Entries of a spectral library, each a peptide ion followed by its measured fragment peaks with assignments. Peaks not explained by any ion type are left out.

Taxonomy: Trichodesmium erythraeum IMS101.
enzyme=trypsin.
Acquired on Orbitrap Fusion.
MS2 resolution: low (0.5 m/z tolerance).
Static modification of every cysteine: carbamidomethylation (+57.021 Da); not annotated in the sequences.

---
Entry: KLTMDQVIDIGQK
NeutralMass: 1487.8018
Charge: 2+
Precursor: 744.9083
moz: [1044.41, 1015.53, 589.26, 561.23, 560.26, 474.23, 445.24, 343.14, 332.12, 147.10, 129.08]
intensity: [41.8, 38.4, 48.9, 37.0, 91.8, 54.4, 100.0, 41.6, 73.2, 55.7, 96.9]
annotation: ["b9", "y9", "b5", "y5 13C", "y5", "b4", "y4", "b3", "y3", "y1", "y1-H2O"]
Confidence in the match: very high

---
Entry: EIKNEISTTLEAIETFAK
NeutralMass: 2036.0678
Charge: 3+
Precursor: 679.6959
moz: [1021.55, 908.51, 890.47, 779.46, 727.43, 708.47, 614.37, 595.40, 577.41, 485.38, 466.41, 365.39, 243.36]
intensity: [28.0, 88.1, 19.2, 100.0, 19.8, 63.7, 25.9, 65.8, 16.6, 14.2, 51.5, 31.5, 26.3]
annotation: ["y9", "y8", "y8-H2O", "y7", "b6", "y6", "b5", "y5", "y5-H2O", "b4", "y4", "y3", "b4²⁺"]
Confidence in the match: very high